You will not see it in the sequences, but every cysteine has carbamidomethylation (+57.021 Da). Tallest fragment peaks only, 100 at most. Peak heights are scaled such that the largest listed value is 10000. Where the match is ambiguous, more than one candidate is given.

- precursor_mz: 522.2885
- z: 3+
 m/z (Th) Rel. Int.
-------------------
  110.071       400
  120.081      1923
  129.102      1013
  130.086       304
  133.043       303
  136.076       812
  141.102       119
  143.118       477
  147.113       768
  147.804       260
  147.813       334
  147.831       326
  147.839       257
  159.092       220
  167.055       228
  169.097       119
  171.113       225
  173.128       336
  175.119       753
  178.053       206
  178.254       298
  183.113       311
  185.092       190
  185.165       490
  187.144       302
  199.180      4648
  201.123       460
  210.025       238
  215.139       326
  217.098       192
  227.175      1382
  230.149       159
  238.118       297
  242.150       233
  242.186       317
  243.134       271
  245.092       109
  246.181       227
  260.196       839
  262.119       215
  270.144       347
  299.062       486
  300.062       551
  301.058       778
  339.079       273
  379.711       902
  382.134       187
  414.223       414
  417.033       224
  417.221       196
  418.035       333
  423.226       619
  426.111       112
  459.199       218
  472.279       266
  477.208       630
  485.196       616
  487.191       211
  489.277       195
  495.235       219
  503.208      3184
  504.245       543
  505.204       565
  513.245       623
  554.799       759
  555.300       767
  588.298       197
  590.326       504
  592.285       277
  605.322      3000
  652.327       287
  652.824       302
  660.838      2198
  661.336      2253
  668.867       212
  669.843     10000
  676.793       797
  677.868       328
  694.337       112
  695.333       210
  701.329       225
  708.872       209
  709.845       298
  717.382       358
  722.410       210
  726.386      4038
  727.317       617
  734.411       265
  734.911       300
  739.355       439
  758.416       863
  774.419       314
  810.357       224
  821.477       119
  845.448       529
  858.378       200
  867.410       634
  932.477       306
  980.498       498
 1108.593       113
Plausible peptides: no confident match

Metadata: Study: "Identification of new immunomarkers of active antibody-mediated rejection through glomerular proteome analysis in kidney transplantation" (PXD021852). The sample was prepared from Homo sapiens. Recorded for this sample: material: laser-microdissected glomeruli from FFPE kidney allograft biopsy. The sample was digested using trypsin. Acquisition was done on Orbitrap Fusion Lumos.